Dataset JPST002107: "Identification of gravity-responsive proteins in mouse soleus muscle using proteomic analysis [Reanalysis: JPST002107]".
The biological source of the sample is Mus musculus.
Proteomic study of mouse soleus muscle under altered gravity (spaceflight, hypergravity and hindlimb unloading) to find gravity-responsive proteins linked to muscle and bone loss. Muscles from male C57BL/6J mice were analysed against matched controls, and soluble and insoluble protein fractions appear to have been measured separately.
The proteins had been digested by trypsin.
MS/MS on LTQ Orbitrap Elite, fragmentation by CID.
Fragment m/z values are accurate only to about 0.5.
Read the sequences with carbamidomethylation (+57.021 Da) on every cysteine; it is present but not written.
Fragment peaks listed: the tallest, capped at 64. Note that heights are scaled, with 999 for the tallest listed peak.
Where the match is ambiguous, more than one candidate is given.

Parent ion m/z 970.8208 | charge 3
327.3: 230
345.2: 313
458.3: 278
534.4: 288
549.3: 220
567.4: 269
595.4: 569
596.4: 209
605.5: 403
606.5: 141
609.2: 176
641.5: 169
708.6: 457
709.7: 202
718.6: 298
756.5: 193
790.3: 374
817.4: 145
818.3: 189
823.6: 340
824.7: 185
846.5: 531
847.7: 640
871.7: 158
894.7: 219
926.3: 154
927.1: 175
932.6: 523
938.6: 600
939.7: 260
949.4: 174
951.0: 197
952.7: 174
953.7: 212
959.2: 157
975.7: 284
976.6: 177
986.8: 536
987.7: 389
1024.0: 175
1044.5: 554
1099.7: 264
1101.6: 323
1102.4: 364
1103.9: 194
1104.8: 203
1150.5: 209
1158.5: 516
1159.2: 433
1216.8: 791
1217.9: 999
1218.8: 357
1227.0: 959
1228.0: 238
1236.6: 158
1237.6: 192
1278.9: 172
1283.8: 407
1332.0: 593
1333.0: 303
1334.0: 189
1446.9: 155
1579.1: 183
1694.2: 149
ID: DTQLHLDDALRGQDDLKEQLAMVER with an M+1 precursor [leaning] / DTQLHLDDALRGQ[Deamidated]DDLKEQLAMVER [doubtful]
Protein match: Myosin-4 (Myh4, Q5SX39); Position in protein: 1656-1680
Ion assignments for the leading candidate: 327.3 (b3-18), 345.2 (b3), 458.3 (b4), 534.4 (y4), 567.4 (a5), 595.4 (b5), 596.4 (b5 13C), 605.5 (y5), 606.5 (y5 13C), 609.2 (y10^2+), 708.6 (b6), 709.7 (b6 13C), 718.6 (y6), 790.3 (b14^2+), 818.3 (y21^3+), 823.6 (b7), 824.7 (b7 13C), 846.5 (y7), 847.7 (b15^2+), 894.7 (y15^2+), 932.6 (y24^3+), 938.6 (b8), 939.7 (b8 13C), 951.0 (y16^2+), 959.2 (b17-18^2+), 975.7 (y8), 976.6 (y8 13C), 986.8 (y17^2+), 1044.5 (y18^2+), 1101.6 (y19^2+), 1104.8 (b10-18), 1158.5 (y20^2+), 1216.8 (y10), 1227.0 (y21^2+), 1278.9 (b11), 1332.0 (y11), 1333.0 (y11 13C), 1446.9 (y12)